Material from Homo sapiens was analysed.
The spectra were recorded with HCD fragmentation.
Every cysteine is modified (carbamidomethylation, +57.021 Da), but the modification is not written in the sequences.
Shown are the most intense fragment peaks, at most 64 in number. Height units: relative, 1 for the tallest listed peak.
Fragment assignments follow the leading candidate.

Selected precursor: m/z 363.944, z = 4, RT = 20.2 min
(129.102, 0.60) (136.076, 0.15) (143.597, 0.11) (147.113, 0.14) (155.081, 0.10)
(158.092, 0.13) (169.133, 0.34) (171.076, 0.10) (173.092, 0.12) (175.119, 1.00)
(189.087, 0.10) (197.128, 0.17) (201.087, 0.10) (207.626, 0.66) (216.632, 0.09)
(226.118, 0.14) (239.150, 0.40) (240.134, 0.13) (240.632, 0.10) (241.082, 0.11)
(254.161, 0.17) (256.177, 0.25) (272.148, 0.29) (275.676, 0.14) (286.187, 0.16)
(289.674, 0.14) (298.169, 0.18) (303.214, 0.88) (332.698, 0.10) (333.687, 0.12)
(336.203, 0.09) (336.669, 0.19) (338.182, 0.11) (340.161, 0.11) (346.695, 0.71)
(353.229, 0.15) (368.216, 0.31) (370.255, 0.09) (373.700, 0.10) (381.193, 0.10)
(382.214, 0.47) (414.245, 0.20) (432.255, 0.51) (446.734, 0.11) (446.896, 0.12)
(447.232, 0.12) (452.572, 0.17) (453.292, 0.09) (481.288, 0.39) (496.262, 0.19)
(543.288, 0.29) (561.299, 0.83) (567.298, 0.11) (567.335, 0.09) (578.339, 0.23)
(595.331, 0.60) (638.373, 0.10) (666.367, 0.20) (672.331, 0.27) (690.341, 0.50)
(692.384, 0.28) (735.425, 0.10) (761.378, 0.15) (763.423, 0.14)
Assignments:
175.12,y1
303.21,y2
432.26,y3
216.63,y3(2+)
561.30,y4
690.34,y5
761.38,y6
381.19,y6(2+)
452.57,y11(3+)
197.13,b2
353.23,b3
578.34,b5
289.67,b5(2+)
692.38,b6
346.70,b6(2+)
763.42,b7
382.21,b7(2+)
446.73,b8(2+)
158.09,y1-NH3
286.19,y2-NH3
143.60,y2-NH3(2+)
414.25,y3-H2O
207.63,y3-H2O(2+)
543.29,y4-H2O
272.15,y4-H2O(2+)
672.33,y5-H2O
336.67,y5-H2O(2+)
336.20,b3-NH3
338.18,b6-NH3(2+)
373.70,b7-NH3(2+)
169.13,a2
735.43,a7
173.09,int AE-CO
201.09,int AE
226.12,int PQ
254.16,int RP
256.18,int VR
340.16,int PQN
481.29,int VRPQ
496.26,int RPQN
447.23,b8(2+)+i
Shortlist:
  PVRPQNAEEEKR: 99%
Modifications: none
Formula: C60H101N21O21
Theoretical neutral mass: 1451.7481 Da
Intensity explained: 73%
Protein match: Zinc transporter SLC39A7 (SLC39A7, Q92504)
Species: Homo sapiens
Observed mass: 1451.747 Da
Stretches of unproven order: P4-Q5